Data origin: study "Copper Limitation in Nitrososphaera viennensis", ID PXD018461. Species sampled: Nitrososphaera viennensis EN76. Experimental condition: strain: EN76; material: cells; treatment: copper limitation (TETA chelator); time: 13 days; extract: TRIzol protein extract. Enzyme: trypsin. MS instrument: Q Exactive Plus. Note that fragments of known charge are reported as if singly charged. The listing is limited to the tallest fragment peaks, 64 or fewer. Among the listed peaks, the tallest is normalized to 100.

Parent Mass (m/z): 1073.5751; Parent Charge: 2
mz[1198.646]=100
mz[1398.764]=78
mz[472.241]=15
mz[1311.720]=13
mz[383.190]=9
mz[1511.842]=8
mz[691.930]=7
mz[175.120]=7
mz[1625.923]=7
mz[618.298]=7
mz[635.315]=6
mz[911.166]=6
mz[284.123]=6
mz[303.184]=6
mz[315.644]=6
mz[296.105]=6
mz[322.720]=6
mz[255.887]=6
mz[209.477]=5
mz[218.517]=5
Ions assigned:
175.120	y1 +R
1198.646	y11
1311.720	y12 +L
1398.764	y13 +S
1511.842	y14 +I
472.241	b5
284.123	b3-H2O
383.190	b4-H2O
Proposed sequence: DVSVAYISLPDLAVTADLQR
Confidence in the match: good
Modifications: none | Intensity explained: 76% | Bond coverage: 6 of 19 | Measured neutral mass: 2145.136 Da | Order taken from the database: D1-A5, P10-Q19